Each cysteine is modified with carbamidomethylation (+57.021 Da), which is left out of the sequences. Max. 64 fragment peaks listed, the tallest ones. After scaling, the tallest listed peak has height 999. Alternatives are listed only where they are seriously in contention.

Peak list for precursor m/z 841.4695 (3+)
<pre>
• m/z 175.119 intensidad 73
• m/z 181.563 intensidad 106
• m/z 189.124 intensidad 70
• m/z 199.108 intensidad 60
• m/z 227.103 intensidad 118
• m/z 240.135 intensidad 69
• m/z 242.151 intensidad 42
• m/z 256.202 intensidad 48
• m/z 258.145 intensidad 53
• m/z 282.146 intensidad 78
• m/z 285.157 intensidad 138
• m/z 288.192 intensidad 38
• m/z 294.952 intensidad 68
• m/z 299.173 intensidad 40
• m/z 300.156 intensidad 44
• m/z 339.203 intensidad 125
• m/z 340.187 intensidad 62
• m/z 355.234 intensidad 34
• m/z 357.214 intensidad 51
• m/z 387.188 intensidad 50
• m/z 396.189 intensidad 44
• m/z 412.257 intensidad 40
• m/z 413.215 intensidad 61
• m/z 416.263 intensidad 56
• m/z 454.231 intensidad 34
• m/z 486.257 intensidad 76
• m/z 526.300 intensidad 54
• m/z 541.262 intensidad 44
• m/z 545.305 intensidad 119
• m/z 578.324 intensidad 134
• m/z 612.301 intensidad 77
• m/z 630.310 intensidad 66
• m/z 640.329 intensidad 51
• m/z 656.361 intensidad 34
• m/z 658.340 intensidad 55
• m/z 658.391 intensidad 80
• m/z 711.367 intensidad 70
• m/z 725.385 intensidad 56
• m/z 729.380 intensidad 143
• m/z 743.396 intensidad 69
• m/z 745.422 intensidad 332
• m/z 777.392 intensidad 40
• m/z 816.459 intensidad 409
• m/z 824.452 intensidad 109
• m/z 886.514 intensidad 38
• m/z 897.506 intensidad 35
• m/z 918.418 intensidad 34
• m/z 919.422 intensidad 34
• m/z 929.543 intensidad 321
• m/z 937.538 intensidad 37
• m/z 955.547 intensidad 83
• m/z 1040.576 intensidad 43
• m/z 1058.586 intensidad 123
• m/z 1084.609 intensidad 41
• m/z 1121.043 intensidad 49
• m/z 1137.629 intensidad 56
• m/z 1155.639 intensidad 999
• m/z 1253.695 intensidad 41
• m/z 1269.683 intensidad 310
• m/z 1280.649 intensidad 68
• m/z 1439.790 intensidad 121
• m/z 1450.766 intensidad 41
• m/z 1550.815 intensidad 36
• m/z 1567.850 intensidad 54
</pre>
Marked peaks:
m/z 175.12: y1
m/z 199.11: PE-CO internal
m/z 227.10: PE internal
m/z 240.14: SK[+42.0106]-H2O internal
m/z 242.15: LQ internal
m/z 258.15: SK[+42.0106] internal
m/z 282.15: K[+42.0106]E-H2O internal
m/z 285.16: K[+42.0106]N internal
m/z 299.17: QK[+42.0106] internal
m/z 300.16: K[+42.0106]E internal
m/z 339.20: b3-H2O
m/z 340.19: b3-NH3
m/z 355.23: LLQ internal
m/z 357.21: b3
m/z 387.19: SK[+42.0106]E internal
m/z 412.26: LQK[+42.0106] internal
m/z 413.22: QK[+42.0106]N internal
m/z 416.26: y3
m/z 454.23: NPEL internal
m/z 486.26: b4
m/z 526.30: LQK[+42.0106]N internal
m/z 545.31: y4
m/z 578.32: y10++
m/z 640.33: b6-H2O
m/z 658.34: b6
m/z 658.39: y5
m/z 711.37: b7-H2O
m/z 729.38: b7
m/z 745.42: y6
m/z 816.46: y7
m/z 824.45: b8-H2O
m/z 897.51: y15++
m/z 929.54: y8
m/z 937.54: b9-H2O
m/z 955.55: b9
m/z 1040.58: y9-H2O
m/z 1058.59: y9
m/z 1137.63: y10-H2O
m/z 1155.64: y10
m/z 1269.68: y11
m/z 1439.79: y12
m/z 1550.82: y13-NH3
m/z 1567.85: y13
First choice: VSK[+42.0106]ETAALLQK[+42.0106]NPELASLEQIR (90%)
PTMs: acetylation on K3 and acetylation on K11
Elemental formula: C110H188N30O37
Monoisotopic mass: 2521.3752 Da
Backbone bonds with an ion: 16 of 21
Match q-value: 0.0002
Neutral mass: 2521.387 Da
Residues the ladder does not order: V1-K3, T5-A6, Q20-I21

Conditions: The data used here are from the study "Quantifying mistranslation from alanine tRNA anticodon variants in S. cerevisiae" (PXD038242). Origin (species): Saccharomyces cerevisiae. The sample: material: cells; medium: medium lacking leucine and uracil. Digest: trypsin. Note that the data were acquired on Orbitrap Eclipse with HCD fragmentation.